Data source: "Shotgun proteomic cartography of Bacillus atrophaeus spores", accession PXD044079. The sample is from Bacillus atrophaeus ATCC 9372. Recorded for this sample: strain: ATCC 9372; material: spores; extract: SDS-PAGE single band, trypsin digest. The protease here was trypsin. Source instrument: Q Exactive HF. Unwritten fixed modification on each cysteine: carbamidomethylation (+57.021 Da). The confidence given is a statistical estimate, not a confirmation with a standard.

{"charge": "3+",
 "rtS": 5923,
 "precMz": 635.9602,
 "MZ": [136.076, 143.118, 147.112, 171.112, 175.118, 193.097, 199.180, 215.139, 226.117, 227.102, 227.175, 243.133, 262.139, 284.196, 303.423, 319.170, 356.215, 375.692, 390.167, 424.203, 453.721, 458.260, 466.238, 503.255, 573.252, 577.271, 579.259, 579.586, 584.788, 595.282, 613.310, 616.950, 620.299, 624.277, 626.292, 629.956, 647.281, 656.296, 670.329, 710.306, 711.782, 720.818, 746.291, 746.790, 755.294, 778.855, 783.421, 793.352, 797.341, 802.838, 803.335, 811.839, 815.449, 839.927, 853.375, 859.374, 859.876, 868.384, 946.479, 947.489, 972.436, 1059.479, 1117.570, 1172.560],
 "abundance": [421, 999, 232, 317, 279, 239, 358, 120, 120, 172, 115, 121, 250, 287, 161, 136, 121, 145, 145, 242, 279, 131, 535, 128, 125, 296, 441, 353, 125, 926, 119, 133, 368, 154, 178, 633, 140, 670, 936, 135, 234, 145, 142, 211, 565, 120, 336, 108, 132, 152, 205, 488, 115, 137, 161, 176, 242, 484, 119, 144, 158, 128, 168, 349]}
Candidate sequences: not identified
Measured neutral mass: 1904.859 Da